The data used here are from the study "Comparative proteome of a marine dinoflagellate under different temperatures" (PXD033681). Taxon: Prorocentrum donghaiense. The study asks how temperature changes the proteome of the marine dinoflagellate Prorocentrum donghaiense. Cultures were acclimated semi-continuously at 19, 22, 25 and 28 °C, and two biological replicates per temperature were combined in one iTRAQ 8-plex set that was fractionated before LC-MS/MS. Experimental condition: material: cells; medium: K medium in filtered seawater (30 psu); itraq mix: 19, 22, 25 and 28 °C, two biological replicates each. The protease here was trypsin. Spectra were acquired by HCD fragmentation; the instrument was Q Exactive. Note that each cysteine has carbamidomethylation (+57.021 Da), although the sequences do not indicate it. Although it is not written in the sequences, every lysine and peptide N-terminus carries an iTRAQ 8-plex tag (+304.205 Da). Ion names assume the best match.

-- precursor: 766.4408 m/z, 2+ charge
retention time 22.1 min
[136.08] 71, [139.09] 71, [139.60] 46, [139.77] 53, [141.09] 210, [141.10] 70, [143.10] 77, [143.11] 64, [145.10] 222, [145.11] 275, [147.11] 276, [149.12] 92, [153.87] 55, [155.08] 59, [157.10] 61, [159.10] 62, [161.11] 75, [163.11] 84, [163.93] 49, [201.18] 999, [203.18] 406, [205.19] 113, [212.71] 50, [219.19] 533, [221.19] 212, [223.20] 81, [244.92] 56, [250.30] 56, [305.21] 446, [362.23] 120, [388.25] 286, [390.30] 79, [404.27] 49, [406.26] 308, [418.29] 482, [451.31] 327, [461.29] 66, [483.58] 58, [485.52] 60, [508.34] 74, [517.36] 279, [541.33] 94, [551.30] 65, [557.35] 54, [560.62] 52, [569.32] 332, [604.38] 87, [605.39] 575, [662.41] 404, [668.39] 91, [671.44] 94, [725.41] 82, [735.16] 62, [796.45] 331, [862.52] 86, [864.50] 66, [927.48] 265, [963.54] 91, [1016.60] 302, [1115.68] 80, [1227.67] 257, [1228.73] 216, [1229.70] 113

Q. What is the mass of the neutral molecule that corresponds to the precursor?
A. 1530.867 Da. Working: subtract the proton mass 1.00728 from the m/z, then multiply by 2.

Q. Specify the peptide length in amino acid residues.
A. The peptide is 9 residues long.

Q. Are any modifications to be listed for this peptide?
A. No reportable modification.

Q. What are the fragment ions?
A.
| m/z | ion |
|---|---|
| 605.39 | y3 |
| 569.32 | b2 |
| 796.45 | b5 |
| 451.31 | y1 |
| 406.26 | b1 |
| 927.48 | b6 |
| 541.33 | a2 |
| 963.54 | y7 |
| 668.39 | b3 |
| 725.41 | b4 |
| 508.34 | y2 |
| 136.08 | Y immonium |
| 551.30 | b2-H2O |

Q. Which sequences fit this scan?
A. TYVGAMPGK
Est. probability: 0.99

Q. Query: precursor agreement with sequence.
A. With a calculated m/z of 766.4418, the error comes to -1.2 ppm.

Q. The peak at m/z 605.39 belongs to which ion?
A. The m/z 605.39 peak is y3, meaning the last 3 residues (PGK), charge 1+.

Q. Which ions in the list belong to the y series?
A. y1, y2, y3 and y7.

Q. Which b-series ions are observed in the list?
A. b1, b2, b3, b4, b5 and b6.